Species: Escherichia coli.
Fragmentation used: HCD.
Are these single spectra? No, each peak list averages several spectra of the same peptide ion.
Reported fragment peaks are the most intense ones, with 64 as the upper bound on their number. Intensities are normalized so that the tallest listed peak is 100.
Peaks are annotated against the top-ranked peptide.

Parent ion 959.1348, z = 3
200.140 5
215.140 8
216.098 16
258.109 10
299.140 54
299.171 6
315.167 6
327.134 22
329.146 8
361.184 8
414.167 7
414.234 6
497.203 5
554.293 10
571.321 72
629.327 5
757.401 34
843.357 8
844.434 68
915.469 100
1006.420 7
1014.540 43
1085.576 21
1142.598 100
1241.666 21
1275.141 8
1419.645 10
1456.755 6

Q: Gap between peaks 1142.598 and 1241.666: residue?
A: The distance between the peaks is 99.068, which fits the residue mass of valine (V), 99.068.

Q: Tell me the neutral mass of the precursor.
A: 2874.383 Da, from (m/z − 1.00728) × 3.

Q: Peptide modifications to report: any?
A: Yes, report deamidation on N10.

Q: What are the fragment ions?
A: y3 = 361.184 | y5 = 571.321 | y6 = 757.401 | y7 = 844.434 | y8 = 915.469 | y9 = 1014.540 | y10 = 1085.576 | y11 = 1142.598 | y12 = 1241.666 | y14 = 1456.755 | y24²⁺ = 1275.141 | b2 = 327.134 | b3 = 414.167 | b7 = 843.357 | b8 = 1006.420 | b12 = 1419.645 | y5-NH3 = 554.293 | b4-H2O = 497.203 | a2 = 299.140 | int SQ = 216.098 | int EQ = 258.109 | int GAVA = 299.171 | int SQV = 315.167 | int AEQ = 329.146 | int KN(deam)GI = 414.234

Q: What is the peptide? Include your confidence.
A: YYSTAEQYKN(deam)GISQVGAVASWPIADR
Probability correct: 98%

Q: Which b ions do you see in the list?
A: b2, b3, b7, b8 and b12.

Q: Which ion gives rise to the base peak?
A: For m/z 915.469, the assignment is y8: the last 8 residues (ASWPIADR), charge 1+.

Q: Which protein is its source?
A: LPS-assembly protein LptD (lptD, P31554), residues 671 to 696.